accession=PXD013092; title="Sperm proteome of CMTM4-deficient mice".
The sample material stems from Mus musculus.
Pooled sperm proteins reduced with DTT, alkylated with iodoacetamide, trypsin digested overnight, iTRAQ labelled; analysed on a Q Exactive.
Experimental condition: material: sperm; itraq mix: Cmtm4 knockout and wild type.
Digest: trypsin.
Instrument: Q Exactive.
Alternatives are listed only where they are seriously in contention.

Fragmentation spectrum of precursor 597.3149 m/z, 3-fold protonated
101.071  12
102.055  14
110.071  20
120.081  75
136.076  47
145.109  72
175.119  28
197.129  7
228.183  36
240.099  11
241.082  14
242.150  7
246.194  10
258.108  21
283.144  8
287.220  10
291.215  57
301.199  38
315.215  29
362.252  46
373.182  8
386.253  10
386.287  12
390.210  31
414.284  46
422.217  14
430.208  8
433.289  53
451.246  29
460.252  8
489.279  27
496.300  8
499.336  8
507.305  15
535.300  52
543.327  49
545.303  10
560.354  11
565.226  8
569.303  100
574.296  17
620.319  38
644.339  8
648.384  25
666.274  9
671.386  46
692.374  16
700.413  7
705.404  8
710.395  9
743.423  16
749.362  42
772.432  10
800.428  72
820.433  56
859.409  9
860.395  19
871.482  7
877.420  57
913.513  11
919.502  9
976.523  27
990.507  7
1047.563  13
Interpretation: (+144.10)-GIVEQEIQEMVSQR [0.99]
Chemical formula: C72[13C]3H128N21[15N]O26S
Calculated monoisotopic mass: 1788.9162 Da
Error: +3.7 ppm
Intensity explained: 41%
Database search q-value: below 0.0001
Taxon: Mus musculus
Interpreted peaks:
- 101.071: immonium Q
- 102.055: immonium E
- 145.109: tag ion
- 175.119: y1
- 287.220: a2
- 315.215: b2
- 373.182: y3-NH3
- 386.287: a3
- 390.210: y3
- 414.284: b3
- 430.208: y7-H2O²⁺
- 489.279: y4
- 543.327: b4
- 620.319: y5
- 671.386: b5
- 749.362: y6
- 772.432: a6
- 800.428: b6
- 859.409: y7-H2O
- 860.395: y7-NH3
- 877.420: y7
- 913.513: b7
- 990.507: y8